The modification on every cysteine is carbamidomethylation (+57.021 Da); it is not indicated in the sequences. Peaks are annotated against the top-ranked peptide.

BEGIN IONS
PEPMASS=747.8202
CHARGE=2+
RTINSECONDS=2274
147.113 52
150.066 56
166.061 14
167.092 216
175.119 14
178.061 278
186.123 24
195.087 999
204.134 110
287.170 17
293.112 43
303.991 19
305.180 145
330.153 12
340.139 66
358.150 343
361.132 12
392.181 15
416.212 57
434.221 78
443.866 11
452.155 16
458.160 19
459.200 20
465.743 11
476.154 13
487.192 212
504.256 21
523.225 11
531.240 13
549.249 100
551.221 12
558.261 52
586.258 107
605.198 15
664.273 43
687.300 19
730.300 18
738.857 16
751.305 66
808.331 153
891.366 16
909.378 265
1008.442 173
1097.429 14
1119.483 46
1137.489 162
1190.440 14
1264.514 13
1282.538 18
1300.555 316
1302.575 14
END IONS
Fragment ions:
- y1+, 147.113
- a2+, 167.092
- y2-H2O+, 186.123
- b2+, 195.087
- y2+, 204.134
- y3-H2O+, 287.170
- int. YE, 293.112
- y3+, 305.180
- a3+, 330.153
- b3-H2O+, 340.139
- b3+, 358.150
- int. TGSD, 361.132
- int. YEV, 392.181
- y4-H2O+, 416.212
- y4+, 434.221
- a4+, 459.200
- b4+, 487.192
- y5-H2O+, 531.240
- y5+, 549.249
- a5+, 558.261
- b5+, 586.258
- y6+, 664.273
- b6+, 687.300
- y7+, 751.305
- y8+, 808.331
- y9-H2O+, 891.366
- y9+, 909.378
- y10+, 1008.442
- y11-H2O+, 1119.483
- y11+, 1137.489
- b11+, 1190.440
- y12-H2O+, 1282.538
- y12+, 1300.555
Possible identities:
#1 GHYEVTGSDDETGK - 99%
Chemical formula: C61H91N17O27
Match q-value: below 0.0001
Stretches of unproven order: G1-H2

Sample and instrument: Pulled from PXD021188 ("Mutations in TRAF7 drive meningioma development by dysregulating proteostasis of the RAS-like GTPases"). The sample derives from Homo sapiens. The study asks how loss of the E3 ubiquitin ligase TRAF7, mutated in meningioma, rewires the proteome of primary meningeal cells. These shotgun proteome runs likely compare TRAF7 knockdown (shTRAF7) with GFP control knockdown (shGFP), in triplicate. Sample conditions: material: primary meningeal cells; extract: tryptic digest, total proteome. Digestion of the proteins employed trypsin. The instrument was Q Exactive HF.